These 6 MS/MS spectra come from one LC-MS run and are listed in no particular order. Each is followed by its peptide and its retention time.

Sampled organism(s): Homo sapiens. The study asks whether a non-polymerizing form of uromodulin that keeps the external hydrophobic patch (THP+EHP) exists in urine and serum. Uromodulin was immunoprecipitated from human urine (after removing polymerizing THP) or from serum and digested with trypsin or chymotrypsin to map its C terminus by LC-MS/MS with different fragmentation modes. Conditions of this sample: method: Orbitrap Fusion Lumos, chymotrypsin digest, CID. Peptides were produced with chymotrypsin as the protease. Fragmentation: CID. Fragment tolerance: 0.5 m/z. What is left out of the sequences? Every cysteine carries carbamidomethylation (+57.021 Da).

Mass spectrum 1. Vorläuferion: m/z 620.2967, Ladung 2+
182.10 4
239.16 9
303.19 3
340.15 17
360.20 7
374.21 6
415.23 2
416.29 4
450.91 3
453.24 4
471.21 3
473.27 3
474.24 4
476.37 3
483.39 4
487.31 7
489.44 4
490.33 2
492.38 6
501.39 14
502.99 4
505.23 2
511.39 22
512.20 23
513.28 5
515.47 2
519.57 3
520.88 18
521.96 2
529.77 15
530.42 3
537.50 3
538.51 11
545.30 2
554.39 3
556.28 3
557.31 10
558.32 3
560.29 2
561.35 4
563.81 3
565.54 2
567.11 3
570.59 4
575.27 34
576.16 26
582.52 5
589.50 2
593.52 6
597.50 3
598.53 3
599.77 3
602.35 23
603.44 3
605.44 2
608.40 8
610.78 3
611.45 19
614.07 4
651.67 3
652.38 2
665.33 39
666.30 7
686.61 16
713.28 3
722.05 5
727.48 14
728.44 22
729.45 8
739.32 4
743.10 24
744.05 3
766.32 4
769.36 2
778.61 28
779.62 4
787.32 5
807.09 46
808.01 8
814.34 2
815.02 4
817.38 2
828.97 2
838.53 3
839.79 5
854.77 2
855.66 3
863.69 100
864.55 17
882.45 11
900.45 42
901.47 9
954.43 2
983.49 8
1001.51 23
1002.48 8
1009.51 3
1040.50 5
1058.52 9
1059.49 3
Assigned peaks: 182.10 [y1], 239.16 [y2], 340.15 [y3], 453.24 [y4], 474.24 [b4], 501.39 [b9++], 529.77 [b10++], 557.31 [b5-H2O], 575.27 [b5], 611.45 [precursor-H2O++], 665.33 [y6], 666.30 [y6 isotope], 766.32 [y7], 769.36 [b7-H2O], 787.32 [b7], 882.45 [b8-H2O], 900.45 [b8], 901.47 [b8 isotope], 954.43 [y9], 983.49 [b9-H2O], 1001.51 [b9], 1002.48 [b9 isotope], 1040.50 [b10-H2O], 1058.52 [b10], 1059.49 [b10 isotope]
Best match: ERSTTPDITGY (99%)
Retention time: 36.2 min

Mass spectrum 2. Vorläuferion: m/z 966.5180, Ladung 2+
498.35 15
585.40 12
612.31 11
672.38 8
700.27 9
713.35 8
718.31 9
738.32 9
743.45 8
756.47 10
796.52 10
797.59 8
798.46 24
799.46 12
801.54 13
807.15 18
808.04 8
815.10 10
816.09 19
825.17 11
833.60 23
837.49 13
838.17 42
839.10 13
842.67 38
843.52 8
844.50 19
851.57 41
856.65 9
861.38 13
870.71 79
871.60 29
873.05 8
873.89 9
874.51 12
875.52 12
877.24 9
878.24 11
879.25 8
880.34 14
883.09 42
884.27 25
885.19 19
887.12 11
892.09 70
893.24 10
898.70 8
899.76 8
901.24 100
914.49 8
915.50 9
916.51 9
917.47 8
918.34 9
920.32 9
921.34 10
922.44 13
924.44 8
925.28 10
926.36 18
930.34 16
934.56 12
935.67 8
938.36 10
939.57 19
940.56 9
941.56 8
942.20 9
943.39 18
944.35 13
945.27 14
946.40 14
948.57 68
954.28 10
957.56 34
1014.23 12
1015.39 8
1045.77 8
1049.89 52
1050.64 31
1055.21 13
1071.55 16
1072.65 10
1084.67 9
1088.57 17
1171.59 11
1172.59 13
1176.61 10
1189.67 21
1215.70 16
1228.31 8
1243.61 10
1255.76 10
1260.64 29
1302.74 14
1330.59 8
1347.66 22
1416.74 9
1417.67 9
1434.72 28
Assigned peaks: 498.35 [y5], 585.40 [y6], 612.31 [b6-H2O], 672.38 [y7], 700.27 [b7-NH3], 743.45 [y8], 844.50 [y9], 851.57 [b18++], 861.38 [b9], 901.24 [b19++], 957.56 [precursor-H2O++], 1071.55 [y11 or b11-NH3], 1088.57 [b11], 1171.59 [b12-H2O], 1172.59 [b12-NH3], 1189.67 [b12], 1215.70 [y13], 1243.61 [b13-NH3], 1260.64 [b13], 1302.74 [y14], 1330.59 [b14-NH3], 1347.66 [b14], 1416.74 [b15-H2O], 1417.67 [b15-NH3], 1434.72 [b15]
Best match: QSSVDLSGSKVTASSPVAVL (99%)
Retention time: 87.2 min

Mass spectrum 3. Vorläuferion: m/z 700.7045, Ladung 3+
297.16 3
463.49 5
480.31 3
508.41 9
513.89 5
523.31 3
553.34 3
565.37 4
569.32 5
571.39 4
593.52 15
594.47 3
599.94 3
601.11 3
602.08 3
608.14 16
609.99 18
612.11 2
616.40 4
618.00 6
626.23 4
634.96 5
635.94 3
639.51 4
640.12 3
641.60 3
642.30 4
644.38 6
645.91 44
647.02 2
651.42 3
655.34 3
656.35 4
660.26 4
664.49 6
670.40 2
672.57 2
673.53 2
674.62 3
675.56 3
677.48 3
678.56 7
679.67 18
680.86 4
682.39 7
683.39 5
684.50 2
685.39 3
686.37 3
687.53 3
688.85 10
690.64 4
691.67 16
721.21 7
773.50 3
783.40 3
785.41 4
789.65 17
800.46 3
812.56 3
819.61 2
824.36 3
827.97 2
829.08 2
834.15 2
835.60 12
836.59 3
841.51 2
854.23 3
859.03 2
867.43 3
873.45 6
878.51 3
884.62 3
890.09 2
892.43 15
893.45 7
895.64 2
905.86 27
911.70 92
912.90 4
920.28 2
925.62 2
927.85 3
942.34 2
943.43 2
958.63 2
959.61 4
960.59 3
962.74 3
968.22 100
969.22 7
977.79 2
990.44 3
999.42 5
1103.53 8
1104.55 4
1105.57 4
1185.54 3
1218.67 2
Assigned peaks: 523.31 [y4], 608.14 [b17+++], 645.91 [b18+++], 660.26 [y5], 773.50 [y6], 789.65 [b15++], 812.56 [b8], 911.70 [b17++], 925.62 [b9], 968.22 [b18++]
Best match: RTASVIIALTDGELHEDLF (99%)
Retention time: 135.9 min

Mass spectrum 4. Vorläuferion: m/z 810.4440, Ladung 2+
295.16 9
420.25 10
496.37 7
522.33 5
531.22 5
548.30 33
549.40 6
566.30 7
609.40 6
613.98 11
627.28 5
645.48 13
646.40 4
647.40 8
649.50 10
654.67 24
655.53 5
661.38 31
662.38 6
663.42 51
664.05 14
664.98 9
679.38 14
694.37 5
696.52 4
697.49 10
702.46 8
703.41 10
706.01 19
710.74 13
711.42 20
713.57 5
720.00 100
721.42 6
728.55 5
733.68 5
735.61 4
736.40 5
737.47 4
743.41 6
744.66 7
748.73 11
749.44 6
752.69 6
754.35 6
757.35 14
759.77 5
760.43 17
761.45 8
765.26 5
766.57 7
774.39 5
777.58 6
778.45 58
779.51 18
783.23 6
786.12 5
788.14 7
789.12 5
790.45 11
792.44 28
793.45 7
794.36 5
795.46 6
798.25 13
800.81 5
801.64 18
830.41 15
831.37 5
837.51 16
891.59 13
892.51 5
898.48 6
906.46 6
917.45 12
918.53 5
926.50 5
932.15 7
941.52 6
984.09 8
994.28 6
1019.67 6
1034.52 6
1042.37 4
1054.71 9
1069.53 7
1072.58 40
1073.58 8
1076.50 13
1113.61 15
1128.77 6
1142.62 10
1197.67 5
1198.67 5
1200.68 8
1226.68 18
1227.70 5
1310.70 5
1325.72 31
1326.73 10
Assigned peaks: 295.16 [y2], 420.25 [b3], 531.22 [b4-NH3], 548.30 [b4], 549.40 [b4 isotope], 613.98 [b11++], 627.28 [b5-H2O], 645.48 [b5], 646.40 [b5 isotope], 663.42 [b12++], 702.46 [b6], 703.41 [y6], 720.00 [b13++ or y13-H2O++], 790.45 [y7], 801.64 [precursor-H2O++], 830.41 [b7], 831.37 [b7 isotope], 917.45 [b8], 1072.58 [y10], 1073.58 [y10 isotope], 1113.61 [b10], 1198.67 [a11], 1200.68 [y11], 1226.68 [b11], 1227.70 [b11 isotope], 1310.70 [y12-H2O], 1325.72 [b12], 1326.73 [b12 isotope]
Best match: YQQKPGQSPVLVIY (99%)
Retention time: 71.9 min

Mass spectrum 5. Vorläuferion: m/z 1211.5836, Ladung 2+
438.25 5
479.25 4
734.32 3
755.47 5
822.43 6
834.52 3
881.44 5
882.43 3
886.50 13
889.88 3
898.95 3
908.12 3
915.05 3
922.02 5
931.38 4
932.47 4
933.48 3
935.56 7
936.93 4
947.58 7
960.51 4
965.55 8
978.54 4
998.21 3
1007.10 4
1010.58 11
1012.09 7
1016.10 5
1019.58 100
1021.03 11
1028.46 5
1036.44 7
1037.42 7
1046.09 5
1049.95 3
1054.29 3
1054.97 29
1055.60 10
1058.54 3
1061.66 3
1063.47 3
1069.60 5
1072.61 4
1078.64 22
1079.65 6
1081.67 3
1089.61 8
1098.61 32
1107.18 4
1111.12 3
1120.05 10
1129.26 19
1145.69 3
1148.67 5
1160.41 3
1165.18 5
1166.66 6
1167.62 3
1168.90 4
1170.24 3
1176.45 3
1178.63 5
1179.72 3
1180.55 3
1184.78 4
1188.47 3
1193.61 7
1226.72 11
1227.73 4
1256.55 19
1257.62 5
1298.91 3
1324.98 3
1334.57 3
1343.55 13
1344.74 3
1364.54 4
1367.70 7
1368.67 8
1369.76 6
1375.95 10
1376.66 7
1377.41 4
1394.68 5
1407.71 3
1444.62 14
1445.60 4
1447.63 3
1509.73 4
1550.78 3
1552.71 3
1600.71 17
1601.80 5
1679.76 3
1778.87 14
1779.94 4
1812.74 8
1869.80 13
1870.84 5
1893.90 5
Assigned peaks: 822.43 [b9], 960.51 [b11-H2O], 978.54 [b11], 1010.58 [y19-H2O++], 1019.58 [y19++], 1021.03 [b20++], 1028.46 [y8], 1054.97 [y20++], 1078.64 [b21++], 1098.61 [y21++], 1120.05 [b22-H2O++], 1129.26 [b22++], 1166.66 [b13], 1167.62 [b13 isotope], 1256.55 [y10], 1257.62 [y10 isotope], 1343.55 [y11], 1344.74 [y11 isotope], 1376.66 [b15-H2O], 1394.68 [b15], 1444.62 [y12], 1445.60 [y12 isotope], 1550.78 [b16], 1600.71 [y14], 1601.80 [y14 isotope], 1679.76 [b17], 1778.87 [b18], 1779.94 [b18 isotope], 1812.74 [y16], 1869.80 [y17], 1870.84 [y17 isotope], 1893.90 [b19]
Best match: LISAPAGPDGVTSPMREVDFDTF (99%)
Retention time: 129.4 min

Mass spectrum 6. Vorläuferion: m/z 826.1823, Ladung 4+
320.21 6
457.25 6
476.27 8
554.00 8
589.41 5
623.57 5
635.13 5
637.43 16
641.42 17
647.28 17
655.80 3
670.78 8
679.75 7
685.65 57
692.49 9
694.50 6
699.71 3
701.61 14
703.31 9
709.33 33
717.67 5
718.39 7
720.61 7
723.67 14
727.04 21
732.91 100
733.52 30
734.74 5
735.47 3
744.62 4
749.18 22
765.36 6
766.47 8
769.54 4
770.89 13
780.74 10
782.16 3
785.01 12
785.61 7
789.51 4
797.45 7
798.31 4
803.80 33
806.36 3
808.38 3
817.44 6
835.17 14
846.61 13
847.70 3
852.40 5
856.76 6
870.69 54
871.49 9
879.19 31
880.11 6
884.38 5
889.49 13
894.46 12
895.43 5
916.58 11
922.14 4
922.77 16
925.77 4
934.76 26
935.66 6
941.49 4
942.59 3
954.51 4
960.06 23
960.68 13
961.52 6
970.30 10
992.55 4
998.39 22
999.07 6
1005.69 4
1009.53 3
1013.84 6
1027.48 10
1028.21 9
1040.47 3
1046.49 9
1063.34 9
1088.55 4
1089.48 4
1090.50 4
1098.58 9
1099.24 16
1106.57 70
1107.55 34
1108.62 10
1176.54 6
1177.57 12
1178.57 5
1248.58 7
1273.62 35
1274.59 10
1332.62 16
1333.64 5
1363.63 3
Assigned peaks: 637.43 [y6], 647.28 [b19+++], 685.65 [b13++ or b20+++], 709.33 [b21+++], 732.91 [b22+++], 765.36 [y7], 803.80 [b24+++], 817.44 [y16++], 835.17 [b16++], 846.61 [b25+++], 870.69 [b17++], 889.49 [b26+++], 894.46 [y8], 895.43 [y8 isotope], 934.76 [b18++], 954.51 [b9], 960.06 [b28+++], 970.30 [b19++], 998.39 [b29+++], 1009.53 [y9], 1027.48 [b20++ or b30+++], 1046.49 [b31+++], 1063.34 [b21++], 1088.55 [y10-H2O], 1098.58 [b11 or b22++], 1106.57 [y10], 1107.55 [y10 isotope], 1177.57 [y11], 1178.57 [y11 isotope], 1248.58 [y12], 1363.63 [y13]
Best match: VAVEERKAAGSRDVSLAKADAAPDEKVLDSGF (99%)
Retention time: 57.4 min